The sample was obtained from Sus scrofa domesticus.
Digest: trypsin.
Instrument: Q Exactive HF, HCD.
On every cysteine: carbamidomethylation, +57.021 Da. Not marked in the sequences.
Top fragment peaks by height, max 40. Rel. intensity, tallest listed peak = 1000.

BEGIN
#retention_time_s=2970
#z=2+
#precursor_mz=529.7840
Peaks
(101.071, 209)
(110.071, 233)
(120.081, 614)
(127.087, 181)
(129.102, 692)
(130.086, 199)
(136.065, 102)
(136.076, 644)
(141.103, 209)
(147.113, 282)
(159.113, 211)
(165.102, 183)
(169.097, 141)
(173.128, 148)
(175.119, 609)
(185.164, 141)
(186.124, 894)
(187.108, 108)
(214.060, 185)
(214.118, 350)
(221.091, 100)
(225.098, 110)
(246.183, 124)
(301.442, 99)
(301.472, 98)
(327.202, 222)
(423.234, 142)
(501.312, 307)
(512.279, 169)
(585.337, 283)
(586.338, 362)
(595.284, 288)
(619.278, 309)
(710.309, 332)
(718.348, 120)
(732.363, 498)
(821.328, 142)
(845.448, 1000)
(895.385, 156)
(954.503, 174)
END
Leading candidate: NVLLNNSER (prob. 0.95)
Precursor error: +1.7 ppm
Explained intensity: 34%
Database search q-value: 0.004
Neutral mass: 1057.553 Da
Residues whose order the peaks leave open: N1-V2, N5-E8
Fragment annotation:
y1 175.12
a2 186.12
b2 214.12
b3 327.20
y5 619.28
y6 732.36
y7 845.45